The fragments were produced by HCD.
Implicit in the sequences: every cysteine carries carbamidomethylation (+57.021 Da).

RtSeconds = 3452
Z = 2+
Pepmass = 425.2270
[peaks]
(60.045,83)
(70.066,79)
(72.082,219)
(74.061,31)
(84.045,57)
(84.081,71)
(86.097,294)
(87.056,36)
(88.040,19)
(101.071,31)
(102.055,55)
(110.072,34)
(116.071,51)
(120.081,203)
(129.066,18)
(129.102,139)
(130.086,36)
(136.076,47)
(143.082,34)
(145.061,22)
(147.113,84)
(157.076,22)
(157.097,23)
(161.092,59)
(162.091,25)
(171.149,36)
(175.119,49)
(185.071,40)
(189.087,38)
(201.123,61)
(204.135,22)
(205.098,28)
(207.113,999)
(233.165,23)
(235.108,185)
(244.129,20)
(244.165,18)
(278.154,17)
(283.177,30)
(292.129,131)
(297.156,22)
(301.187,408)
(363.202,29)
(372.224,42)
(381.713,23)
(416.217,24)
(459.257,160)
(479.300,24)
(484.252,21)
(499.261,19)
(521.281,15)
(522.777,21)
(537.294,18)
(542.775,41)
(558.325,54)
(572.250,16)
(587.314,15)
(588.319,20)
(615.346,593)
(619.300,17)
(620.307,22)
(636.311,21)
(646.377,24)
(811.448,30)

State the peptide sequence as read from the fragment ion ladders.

Precursor neutral mass is 848.439 Da (m/z 425.2270, charge state 2+).

From a start of water plus a proton (19.018), the y ions read from the C-terminal end:
y1 147.113: +128.095 = K
y2 204.135: +57.022 = G
y3 301.187: +97.052 = P
y4 372.224: +71.037 = A
y5 459.257: +87.033 = S
y6 558.325: +99.068 = V
y7 615.346: +57.021 = G
What remains between the final y ion and the whole peptide (MH+)? 234.10 = maybe A + Y, or F + S, or H + P; order not shown

b ions in order from the N-terminus, measured from a proton (1.007):
b2 235.108: +234.101 = maybe A + Y, or F + S, or H + P; order not shown
b3 292.129: +57.021 = G

Combined: (234.101 Da)GVSAPGK. These steps give only the mass of each gap.

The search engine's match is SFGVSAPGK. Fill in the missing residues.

234.101 Da is SF, whose residues add up to 234.100.
The peptide's calculated mass is 848.439 Da.

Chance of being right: 0.99
Peak annotations: 60.05 [a1], 70.07 [Imm-P], 72.08 [Imm-V], 84.08 [Imm-K-NH3], 120.08 [Imm-F], 129.10 [y1-H2O], 130.09 [y1-NH3], 147.11 [y1], 157.10 [internal-GV], 204.14 [y2], 205.10 [internal-FG], 207.11 [a2], 235.11 [b2], 244.13 [internal-GVS], 283.18 [y3-H2O], 292.13 [b3], 301.19 [y3], 372.22 [y4], 381.71 [y8²⁺], 416.22 [p-H2O²⁺], 459.26 [y5], 558.33 [y6], 615.35 [y7]